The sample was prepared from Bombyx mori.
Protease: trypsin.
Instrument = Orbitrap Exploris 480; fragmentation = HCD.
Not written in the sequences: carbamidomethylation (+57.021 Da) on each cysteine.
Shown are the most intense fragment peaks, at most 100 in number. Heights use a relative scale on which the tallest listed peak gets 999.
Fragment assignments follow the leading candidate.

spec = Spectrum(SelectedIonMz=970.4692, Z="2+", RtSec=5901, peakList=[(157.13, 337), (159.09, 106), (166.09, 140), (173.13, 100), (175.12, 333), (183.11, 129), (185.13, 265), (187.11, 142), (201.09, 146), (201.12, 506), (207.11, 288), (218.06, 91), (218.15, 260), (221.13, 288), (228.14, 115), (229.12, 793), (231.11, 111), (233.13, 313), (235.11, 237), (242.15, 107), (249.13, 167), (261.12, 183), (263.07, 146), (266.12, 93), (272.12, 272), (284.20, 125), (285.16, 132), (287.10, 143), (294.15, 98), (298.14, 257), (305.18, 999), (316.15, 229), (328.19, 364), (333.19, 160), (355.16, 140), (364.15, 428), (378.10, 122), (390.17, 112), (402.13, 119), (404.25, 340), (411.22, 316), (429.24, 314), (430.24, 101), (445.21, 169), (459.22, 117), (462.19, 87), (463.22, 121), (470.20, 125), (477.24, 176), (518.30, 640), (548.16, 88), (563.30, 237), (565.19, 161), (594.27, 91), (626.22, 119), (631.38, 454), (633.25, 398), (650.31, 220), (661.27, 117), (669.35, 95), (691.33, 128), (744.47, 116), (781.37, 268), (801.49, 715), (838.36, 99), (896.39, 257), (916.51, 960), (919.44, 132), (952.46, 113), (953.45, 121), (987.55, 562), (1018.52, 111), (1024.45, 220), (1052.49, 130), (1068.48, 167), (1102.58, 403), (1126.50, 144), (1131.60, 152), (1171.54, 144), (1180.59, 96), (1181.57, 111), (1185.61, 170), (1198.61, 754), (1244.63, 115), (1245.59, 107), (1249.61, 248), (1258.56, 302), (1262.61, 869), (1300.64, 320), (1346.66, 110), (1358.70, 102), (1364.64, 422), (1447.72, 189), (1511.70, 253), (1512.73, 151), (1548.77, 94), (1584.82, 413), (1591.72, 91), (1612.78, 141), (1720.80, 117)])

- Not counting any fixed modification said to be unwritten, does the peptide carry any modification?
  Yes, the peptide has oxidation on M7 and deamidation on N10.

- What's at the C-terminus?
  Lysine, K.

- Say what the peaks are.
  201.12  a2
218.15  y2
229.12  b2
284.20  int GIL
298.14  int DVT-H2O
305.18  y3
316.15  int DVT
328.19  b3
364.15  int TFD
378.10  int DM(ox)D
404.25  y4
411.22  b4-H2O
429.24  b4
463.22  int DVTF
518.30  y5
631.38  y6
691.33  b6
744.47  y7
801.49  y8
838.36  b7
916.51  y9
987.55  y10
1102.58  y11
1185.61  y12-CH4SO
1249.61  y12
1300.64  y13-CH4SO
1364.64  y13
1447.72  y14-CH4SO
1511.70  y14
1612.78  y15

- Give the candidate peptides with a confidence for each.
  IDVTFDM(ox)DAN(deam)GILNVSAK
Reliability: very high, 99%

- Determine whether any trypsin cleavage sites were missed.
  There are none.